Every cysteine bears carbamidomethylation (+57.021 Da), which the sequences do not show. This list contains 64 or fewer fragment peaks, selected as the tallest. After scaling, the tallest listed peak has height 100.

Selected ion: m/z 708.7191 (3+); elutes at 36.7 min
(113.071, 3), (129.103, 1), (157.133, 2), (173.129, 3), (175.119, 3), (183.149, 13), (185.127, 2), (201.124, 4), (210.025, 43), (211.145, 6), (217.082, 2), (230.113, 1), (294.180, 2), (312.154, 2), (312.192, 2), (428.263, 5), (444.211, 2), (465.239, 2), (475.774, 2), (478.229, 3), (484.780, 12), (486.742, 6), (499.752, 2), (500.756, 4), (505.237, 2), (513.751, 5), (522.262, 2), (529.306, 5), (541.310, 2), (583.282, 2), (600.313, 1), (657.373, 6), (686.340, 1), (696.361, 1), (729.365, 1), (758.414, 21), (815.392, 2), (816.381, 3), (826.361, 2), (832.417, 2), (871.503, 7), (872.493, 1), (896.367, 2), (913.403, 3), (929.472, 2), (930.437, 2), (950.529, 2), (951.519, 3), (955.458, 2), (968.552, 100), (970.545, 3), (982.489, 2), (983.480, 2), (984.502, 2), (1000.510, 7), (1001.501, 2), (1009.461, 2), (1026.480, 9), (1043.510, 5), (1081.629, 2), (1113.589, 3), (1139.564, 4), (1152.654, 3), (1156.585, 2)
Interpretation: ISENKNER(cit)AIPITQTGPVR - fairly confident
Modified residues: citrullination on R8 | Chemical formula: C90H154N28O31 | Calculated mass: 2123.1335 Da | Mass error: +0.9 ppm | Matched intensity: 71% | Bonds covered: 13 of 18 | Measured neutral mass: 2123.135 Da
Explained peaks:
  175.119 y1
  428.263 y4
  529.306 y5
  657.373 y6
  758.414 y7
  871.503 y8
  968.552 y9
  484.780 y9 2+
  1081.629 y10
  1152.654 y11
  201.124 b2
  444.211 b4
  686.340 b6
  815.392 b7
  486.742 b8 2+
  1043.510 b9
  522.262 b9 2+
  1156.585 b10
  950.529 y9-H2O
  951.519 y9-NH3
  475.774 y9-H2O 2+
  312.154 b3-H2O
  955.458 b8-NH3
  478.229 b8-NH3 2+
  1026.480 b9-NH3
  513.751 b9-NH3 2+
  1139.564 b10-NH3
  173.129 a2
  157.133 int. AI-CO
  183.149 int. IP-CO
  185.127 int. AI
  211.145 int. IP
  217.082 int. SE
  230.113 int. TQ
  294.180 int. PIT-H2O
  312.192 int. PIT

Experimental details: enzyme=trypsin. The fragmentation method was HCD, and the measurements were made on Q Exactive.